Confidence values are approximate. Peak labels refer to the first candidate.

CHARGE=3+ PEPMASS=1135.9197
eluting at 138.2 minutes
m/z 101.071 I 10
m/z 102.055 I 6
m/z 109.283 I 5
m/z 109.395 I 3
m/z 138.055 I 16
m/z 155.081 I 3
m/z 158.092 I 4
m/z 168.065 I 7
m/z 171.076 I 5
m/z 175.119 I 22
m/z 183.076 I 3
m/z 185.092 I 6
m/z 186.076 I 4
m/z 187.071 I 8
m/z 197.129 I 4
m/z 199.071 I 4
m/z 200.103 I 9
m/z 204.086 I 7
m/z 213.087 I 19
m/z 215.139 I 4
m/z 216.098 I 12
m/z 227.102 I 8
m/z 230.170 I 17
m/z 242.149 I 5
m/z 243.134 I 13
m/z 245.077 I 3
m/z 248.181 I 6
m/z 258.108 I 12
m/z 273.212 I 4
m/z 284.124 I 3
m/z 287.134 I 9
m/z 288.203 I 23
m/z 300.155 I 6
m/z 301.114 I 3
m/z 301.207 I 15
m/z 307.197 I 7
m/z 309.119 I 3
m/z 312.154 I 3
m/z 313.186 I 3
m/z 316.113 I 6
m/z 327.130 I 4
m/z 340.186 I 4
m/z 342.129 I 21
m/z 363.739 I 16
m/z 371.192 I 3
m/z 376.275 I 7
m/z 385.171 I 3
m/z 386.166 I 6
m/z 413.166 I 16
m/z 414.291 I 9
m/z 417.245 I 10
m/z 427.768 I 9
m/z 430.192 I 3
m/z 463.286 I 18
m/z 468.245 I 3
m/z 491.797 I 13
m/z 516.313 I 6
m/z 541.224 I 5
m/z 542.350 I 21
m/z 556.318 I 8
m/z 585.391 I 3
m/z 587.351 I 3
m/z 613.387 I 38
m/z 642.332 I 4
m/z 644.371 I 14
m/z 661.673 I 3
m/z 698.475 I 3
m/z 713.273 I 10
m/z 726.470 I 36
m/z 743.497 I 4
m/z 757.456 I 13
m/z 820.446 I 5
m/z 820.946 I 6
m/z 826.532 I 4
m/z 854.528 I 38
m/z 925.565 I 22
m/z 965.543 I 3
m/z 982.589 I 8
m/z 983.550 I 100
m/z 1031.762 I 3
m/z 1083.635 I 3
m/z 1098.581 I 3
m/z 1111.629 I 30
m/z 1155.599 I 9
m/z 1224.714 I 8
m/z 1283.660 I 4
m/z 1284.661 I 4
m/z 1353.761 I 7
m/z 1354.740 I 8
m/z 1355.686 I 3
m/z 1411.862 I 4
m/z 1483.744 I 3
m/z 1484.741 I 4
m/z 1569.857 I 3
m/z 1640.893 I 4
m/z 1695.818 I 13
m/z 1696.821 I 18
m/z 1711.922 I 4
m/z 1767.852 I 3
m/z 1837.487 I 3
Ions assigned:
- imm Q, 101.07
- imm E, 102.06
- y1-17, 158.09
- y1, 175.12
- int PD-28, 185.09
- int GE, 187.07
- int QA, 200.10
- int PD, 213.09
- int EL-28, 215.14
- int SQ, 216.10
- int PE, 227.10
- whole tag, 230.17
- int LQ, 242.15
- int EL, 243.13
- int DE, 245.08
- int AGE, 258.11
- a1, 273.21
- int APD, 284.12
- int SQA, 287.13
- y2, 288.20
- int GEL, 300.16
- int QGD, 301.11
- b1, 301.21
- int LQA, 313.19
- int DEA, 316.11
- int PEL, 340.19
- int PDE, 342.13
- int AGEL, 371.19
- int QAGE, 386.17
- int APDE, 413.17
- b2, 414.29
- y3, 417.25
- int PELGA, 468.25
- y4, 516.31
- int PDEAQ, 541.22
- b3, 542.35
- a4, 585.39
- y5, 587.35
- b4, 613.39
- y12^2, 642.33
- y6, 644.37
- a5, 698.48
- b5, 726.47
- y7, 757.46
- a6, 826.53
- b6, 854.53
- b7, 925.57
- b8, 982.59
- y9, 983.55
- a9, 1083.64
- y10, 1098.58
- b9, 1111.63
- y11, 1155.60
- b10, 1224.71
- y12, 1283.66
- y12 13C, 1284.66
- b11, 1353.76
- y14, 1483.74
- y14 13C, 1484.74
- y16, 1695.82
- y16 13C, 1696.82
Proposed peptides:
  (tmt)-ALQALQAGELESQAAPDEAQGDPELGAVELR | near certain, 99%
Molecular formula: C142[13C]4H238N39[15N]O53
Backbone bonds with an ion: 24 of 30
Source protein: Serine/threonine-protein kinase N1 (Pkn1, P70268)
Protein positions: 187-217
Species: Mus musculus
Observed mass: 3404.737 Da

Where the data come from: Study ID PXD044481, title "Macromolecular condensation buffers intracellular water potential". Sample species: Mus musculus. Experimental condition: material: primary lung fibroblasts; tmt channels: control, hypoosmotic, hyperosmotic, low temperature, high temperature (duplicates) mixed in one run. The peptides result from digestion with trypsin. Instrument: Q Exactive, HCD.